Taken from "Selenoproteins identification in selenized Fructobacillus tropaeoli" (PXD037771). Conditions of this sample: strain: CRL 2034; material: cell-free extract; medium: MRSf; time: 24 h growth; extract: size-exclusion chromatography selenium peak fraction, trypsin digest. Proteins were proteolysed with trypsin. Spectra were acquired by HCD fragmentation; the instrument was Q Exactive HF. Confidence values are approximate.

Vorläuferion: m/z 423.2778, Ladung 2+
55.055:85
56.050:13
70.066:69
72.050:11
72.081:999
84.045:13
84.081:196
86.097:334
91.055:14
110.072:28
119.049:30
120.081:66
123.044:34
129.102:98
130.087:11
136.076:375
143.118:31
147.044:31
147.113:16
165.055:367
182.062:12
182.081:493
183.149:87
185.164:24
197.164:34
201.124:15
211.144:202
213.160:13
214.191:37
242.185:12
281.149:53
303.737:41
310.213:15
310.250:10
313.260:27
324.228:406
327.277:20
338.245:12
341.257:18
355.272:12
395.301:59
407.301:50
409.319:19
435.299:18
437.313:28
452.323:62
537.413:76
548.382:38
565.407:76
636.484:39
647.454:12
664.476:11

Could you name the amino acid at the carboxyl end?
Y, tyrosine.

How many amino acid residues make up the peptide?
Residue count: 7.

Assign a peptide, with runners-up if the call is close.
1. KLPLLVY (90%)

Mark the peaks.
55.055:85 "n/a"
56.050:13 "n/a"
70.066:69 "imm P"
72.050:11 "n/a"
72.081:999 "imm V"
84.045:13 "n/a"
84.081:196 "imm K-NH3"
86.097:334 "imm L/I"
91.055:14 "n/a"
110.072:28 "n/a"
119.049:30 "n/a"
120.081:66 "n/a"
123.044:34 "n/a"
129.102:98 "n/a"
130.087:11 "n/a"
136.076:375 "imm Y"
143.118:31 "n/a"
147.044:31 "n/a"
147.113:16 "n/a"
165.055:367 "n/a"
182.062:12 "n/a"
182.081:493 "y1"
183.149:87 "int LP-CO"
185.164:24 "int LV-CO"
197.164:34 "n/a"
201.124:15 "n/a"
211.144:202 "int LP"
213.160:13 "int LV"
214.191:37 "a2"
242.185:12 "b2"
281.149:53 "y2"
303.737:41 "n/a"
310.213:15 "n/a"
310.250:10 "n/a"
313.260:27 "n/a"
324.228:406 "b6-NH3^2+"
327.277:20 "n/a"
338.245:12 "n/a"
341.257:18 "n/a"
355.272:12 "n/a"
395.301:59 "n/a"
407.301:50 "n/a"
409.319:19 "n/a"
435.299:18 "b4-NH3"
437.313:28 "int LPLL"
452.323:62 "b4"
537.413:76 "a5"
548.382:38 "b5-NH3"
565.407:76 "b5"
636.484:39 "a6"
647.454:12 "b6-NH3"
664.476:11 "b6"

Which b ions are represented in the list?
b2, b4, b5 and b6.

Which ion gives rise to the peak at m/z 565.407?
The peak at m/z 565.407 is b5: the first 5 residues (KLPLL), charge 1+.

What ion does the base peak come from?
It is imm V at m/z 72.081: the immonium ion of valine.

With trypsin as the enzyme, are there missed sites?
1, located after K1.